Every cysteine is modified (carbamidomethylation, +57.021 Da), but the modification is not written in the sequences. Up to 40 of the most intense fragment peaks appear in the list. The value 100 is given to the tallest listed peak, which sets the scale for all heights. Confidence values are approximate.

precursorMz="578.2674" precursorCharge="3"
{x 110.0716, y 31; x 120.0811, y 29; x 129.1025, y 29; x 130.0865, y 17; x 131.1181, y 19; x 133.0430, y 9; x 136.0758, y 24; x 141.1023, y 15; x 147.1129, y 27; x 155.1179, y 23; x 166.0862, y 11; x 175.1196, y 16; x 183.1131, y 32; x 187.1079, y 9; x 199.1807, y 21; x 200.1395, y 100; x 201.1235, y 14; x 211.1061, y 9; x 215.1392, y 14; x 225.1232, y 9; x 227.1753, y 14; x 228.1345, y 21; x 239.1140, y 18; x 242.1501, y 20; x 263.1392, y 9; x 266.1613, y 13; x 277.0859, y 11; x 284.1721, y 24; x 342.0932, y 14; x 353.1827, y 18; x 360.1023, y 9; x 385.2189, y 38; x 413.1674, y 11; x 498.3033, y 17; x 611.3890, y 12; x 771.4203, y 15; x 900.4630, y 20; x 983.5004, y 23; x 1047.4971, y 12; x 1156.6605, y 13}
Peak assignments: a2 200.1395 | y3 385.2189 | immonium H 110.0716 | y1-18 129.1025 | y1 147.1129 | y2 284.1721 | y8-64 983.5004 | b2 228.1345 | int(LI-28) 199.1807 | y7 900.4630 | int(TH) 239.1140 | y1-17 130.0865 | y4 498.3033 | y6 771.4203 | int(LI) 227.1753 | int(EDD-18) 342.0932 | int(IT) 215.1392 | y2-18 266.1613 | y8 1047.4971 | y5 611.3890 | int(M[Oxidation]E) 277.0859 | int(EDD) 360.1023 | immonium C(cam) 133.0430 | b2-17 211.1061
First choice: NLEDDVM[Oxidation]ECLITHK
Certainty: near certain
Mods: oxidation on M7 | Precursor mass error: -0.2 ppm | Cleavages seen: 9 of 13 | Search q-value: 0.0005 | Neutral mass: 1731.780 Da

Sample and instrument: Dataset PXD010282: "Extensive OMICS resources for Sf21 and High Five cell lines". Species listed for the study: Spodoptera frugiperda and Trichoplusia ni. Sample conditions: strain: Sf21; material: cells; extract: tryptic peptides, high pH reversed-phase prefractionated; method: MaxQuant Andromeda peak list, HCD FTMS. Enzyme used for proteolysis: trypsin. Fragment peaks have been charge-reduced to 1+ wherever their charge could be determined.